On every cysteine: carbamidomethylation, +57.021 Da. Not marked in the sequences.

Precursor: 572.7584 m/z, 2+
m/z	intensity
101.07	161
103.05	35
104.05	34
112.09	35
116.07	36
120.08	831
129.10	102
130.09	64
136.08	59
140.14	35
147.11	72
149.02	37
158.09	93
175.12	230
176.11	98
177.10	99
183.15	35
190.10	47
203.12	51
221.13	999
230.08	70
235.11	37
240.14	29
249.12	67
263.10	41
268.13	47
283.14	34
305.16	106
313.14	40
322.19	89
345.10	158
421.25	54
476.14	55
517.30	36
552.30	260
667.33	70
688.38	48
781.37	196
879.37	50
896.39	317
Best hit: TFDNDMVFR (0.99)
Modifications: none
Elemental formula: C50H73N13O16S
Explained intensity: 76%
Bond coverage: 7 of 8
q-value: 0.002
Source protein: GLOBIN domain-containing protein (A0A7I4YSC7)
Location: 98-106
Protein's organism: Haemonchus contortus
Measured neutral mass: 1143.502 Da
Fragment matches: y1 175.12; y2 322.19; y3 421.25; y4 552.30; y5 667.33; y6 781.37; y7 896.39; b2 249.12; y1-NH3 158.09; y2-NH3 305.16; y7-NH3 879.37; a2 221.13; internal DN 230.08; internal FD-CO 235.11; internal FD 263.10; internal DND 345.10; internal DNDM 476.14; imm. M 104.05; imm. R-NH3 112.09; imm. F 120.08

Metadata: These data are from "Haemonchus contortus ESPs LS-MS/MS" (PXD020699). The origin of the sample is Haemonchus contortus. Sample conditions: material: excretory-secretory products. The proteins underwent trypsin digestion. Fragmentation was carried out by HCD, with Q Exactive as the instrument.